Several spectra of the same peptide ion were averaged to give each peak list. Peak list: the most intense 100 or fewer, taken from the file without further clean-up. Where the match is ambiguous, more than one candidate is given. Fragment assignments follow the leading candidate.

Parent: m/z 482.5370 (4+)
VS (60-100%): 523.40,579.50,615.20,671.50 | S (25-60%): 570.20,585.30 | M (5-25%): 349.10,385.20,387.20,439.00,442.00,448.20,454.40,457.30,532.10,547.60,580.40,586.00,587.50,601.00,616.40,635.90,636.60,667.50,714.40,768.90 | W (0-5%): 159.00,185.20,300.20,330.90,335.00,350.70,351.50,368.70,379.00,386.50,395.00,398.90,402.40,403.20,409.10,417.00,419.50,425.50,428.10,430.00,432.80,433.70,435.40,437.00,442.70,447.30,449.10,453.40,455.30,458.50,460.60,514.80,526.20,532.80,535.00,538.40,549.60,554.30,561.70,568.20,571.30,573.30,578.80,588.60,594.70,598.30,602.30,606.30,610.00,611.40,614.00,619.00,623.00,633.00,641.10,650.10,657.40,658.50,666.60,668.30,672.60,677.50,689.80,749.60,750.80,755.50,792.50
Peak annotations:
657.40: y7
387.20: y11+++
615.20: y12++
585.30: b5
587.50: b10++
635.90: b11++
714.40: b13++
385.20: b7++ or y4-NH3
442.00: y9++ or b8++
523.40: y10++ or b9++
Call: KVDELLALYKPGVVSPAK - high
PTMs: none
Chemical formula: C90H151N21O25
Theoretical neutral mass: 1926.1190 Da
Protein: DNA adenine methylase (dam, P0AEE8)
Protein positions: 260-277
Organism: Escherichia coli
Order not fixed by the main ion series: K1-L5, L8-K10, G12-V13, V14-K18

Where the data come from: In terms of species, the sample is from Escherichia coli. Spectra were acquired by CID fragmentation. MS2 resolution: low (0.5 m/z tolerance).